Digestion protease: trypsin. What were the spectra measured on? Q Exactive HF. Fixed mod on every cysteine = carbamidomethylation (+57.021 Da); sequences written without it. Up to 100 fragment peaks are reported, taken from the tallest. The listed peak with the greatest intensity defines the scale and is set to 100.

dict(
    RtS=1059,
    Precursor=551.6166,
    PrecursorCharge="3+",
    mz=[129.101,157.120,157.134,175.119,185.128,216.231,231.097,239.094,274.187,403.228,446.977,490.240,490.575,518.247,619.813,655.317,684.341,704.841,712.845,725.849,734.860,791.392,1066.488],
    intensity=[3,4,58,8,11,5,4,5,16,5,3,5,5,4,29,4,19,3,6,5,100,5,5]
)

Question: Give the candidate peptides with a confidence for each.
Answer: AITEGLRQEHDEVR 0.99

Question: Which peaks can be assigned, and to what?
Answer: a2 (157.134), y1 (175.119), b2 (185.128), internal TE (231.097), y2 (274.187), y3 (403.228), y12+++ (490.240), y12+++ M+1 (490.575), y4 (518.247), y10++ (619.813), y5 (655.317), y11++ (684.341), y12-H2O++ (725.849), y12++ (734.860), y13++ (791.392)